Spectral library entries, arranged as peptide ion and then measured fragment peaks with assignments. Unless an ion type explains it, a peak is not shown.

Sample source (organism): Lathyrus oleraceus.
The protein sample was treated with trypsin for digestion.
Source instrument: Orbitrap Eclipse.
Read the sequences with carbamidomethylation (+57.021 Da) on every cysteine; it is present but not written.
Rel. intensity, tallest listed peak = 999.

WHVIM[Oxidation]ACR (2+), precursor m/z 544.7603
86.10 533 Imm-L/I
110.07 214 Imm-H
159.09 267 Imm-W
175.12 344 y1
296.15 114 a2
324.15 944 b2
419.72 273 y7-CH4SO^2+
423.21 298 b3
451.72 514 y7^2+
489.22 133 y4-CH4SO
512.76 143 precursor-CH4SO^2+
536.25 385 precursor-NH3^2+
553.22 133 y4
602.31 568 y5-CH4SO
666.31 516 y5
701.37 999 y6-CH4SO
765.37 682 y6
838.43 114 y7-CH4SO
Assignment confidence: confident, 99%

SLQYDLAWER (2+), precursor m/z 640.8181
101.07 161 Imm-Q
136.08 153 Imm-Y
159.09 88 Imm-W
173.13 815 a2
175.12 222 y1
201.12 212 b2
242.15 46 LQ internal
304.16 91 y2
329.18 126 b3
371.21 43 LAW internal
392.18 40 YDL internal
490.24 284 y3
531.75 504 y8-H2O^2+
561.28 402 y4
674.36 457 y5
789.39 597 y6
952.45 999 y7
1062.50 56 y8-H2O
1063.48 170 y8-NH3
1080.51 459 y8
Assignment confidence: confident, 99%

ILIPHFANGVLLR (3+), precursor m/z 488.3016
110.07 176 Imm-H
120.08 149 Imm-F
158.09 22 y1-NH3
175.12 157 y1
183.15 40 IP-CO internal
199.18 525 a2
207.12 88 PH-CO internal
211.14 26 IP internal
227.18 223 b2
235.12 548 PH internal
257.14 80 HF-CO internal
271.18 23 y2-NH3
285.14 122 HF internal
288.20 44 y2
348.20 41 IPH internal
382.19 55 PHF internal
401.29 110 y3
453.22 35 PHFA internal
505.29 45 y9-NH3^2+
513.80 837 y9^2+
553.81 53 y10-NH3^2+
557.38 92 y5
562.32 878 y10^2+
567.27 25 PHFAN internal
618.87 137 y11^2+
671.42 194 y6
725.43 24 y7-NH3
742.46 592 y7
872.50 49 y8-NH3
889.53 999 y8
1026.58 247 y9
1123.64 167 y10
Assignment confidence: confident, 99%